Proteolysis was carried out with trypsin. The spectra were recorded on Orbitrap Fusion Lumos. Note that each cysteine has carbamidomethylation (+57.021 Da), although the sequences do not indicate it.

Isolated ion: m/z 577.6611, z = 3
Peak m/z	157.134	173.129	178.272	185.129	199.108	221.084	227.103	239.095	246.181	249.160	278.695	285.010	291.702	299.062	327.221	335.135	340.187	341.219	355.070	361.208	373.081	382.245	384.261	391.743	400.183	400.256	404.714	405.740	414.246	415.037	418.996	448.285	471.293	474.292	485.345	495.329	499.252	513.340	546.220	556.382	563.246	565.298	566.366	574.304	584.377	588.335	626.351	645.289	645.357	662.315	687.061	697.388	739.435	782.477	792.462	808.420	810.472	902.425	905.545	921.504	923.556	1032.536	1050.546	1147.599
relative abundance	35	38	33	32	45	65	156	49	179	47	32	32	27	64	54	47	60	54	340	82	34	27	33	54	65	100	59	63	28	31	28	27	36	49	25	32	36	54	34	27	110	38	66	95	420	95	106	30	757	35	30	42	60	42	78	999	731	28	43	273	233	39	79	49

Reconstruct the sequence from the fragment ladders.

Since the precursor at m/z 577.6611 has charge 3+, its neutral mass is 1729.961 Da.

y ions, from the C-terminus, starting at water plus a proton (19.018):
y2 246.181: +227.163 = a gap that could be K + V
y3 361.208: +115.027 = D
y4 474.292: +113.084 = L/I
y5 588.335: +114.043 = N
y6 645.357: +57.022 = G
y7 808.420: +163.063 = Y
y8 921.504: +113.084 = L/I
y9 1050.546: +129.042 = E
y10 1147.599: +97.053 = P
Beyond the last y ion, up to the whole peptide (MH+): 583.37 = unidentified residues

Stepping through the b ions from the N-terminus, beginning from a proton (1.007):
b2 185.129: +184.122 = a gap that could be A + L/I
b4 400.256: +215.127 = a gap that could be K + S
b5 513.340: +113.084 = L/I
b6 584.377: +71.037 = A
b8 810.472: +226.095 = a gap that could be E + P
b9 923.556: +113.084 = L/I

Result: {184.122}{215.127}LAPELYGNLD{227.163}, incomplete where a mass is shown. L is written for L/I.

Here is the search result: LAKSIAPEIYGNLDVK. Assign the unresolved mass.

- LA: calculated 184.121, observed 184.122
- KS: calculated 215.127, observed 215.127
- VK: calculated 227.163, observed 227.163
Peptide mass: 1729.961 Da (calculated).

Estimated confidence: near certain
Fragment matches: 246.181 -> y2; 361.208 -> y3; 474.292 -> y4; 588.335 -> y5; 645.357 -> y6; 808.420 -> y7; 404.714 -> y7 2+; 921.504 -> y8; 1050.546 -> y9; 1147.599 -> y10; 574.304 -> y10 2+; 185.129 -> b2; 400.256 -> b4; 513.340 -> b5; 584.377 -> b6; 341.219 -> b7 2+; 810.472 -> b8; 405.740 -> b8 2+; 923.556 -> b9; 1032.536 -> y9-H2O; 565.298 -> y10-H2O 2+; 382.245 -> b4-H2O; 495.329 -> b5-H2O; 566.366 -> b6-H2O; 792.462 -> b8-H2O; 905.545 -> b9-H2O; 157.134 -> a2; 485.345 -> a5; 556.382 -> a6; 782.477 -> a8; 199.108 -> internal PE-CO; 227.103 -> internal PE; 335.135 -> internal YGN; 340.187 -> internal PEI; 400.183 -> internal GNLD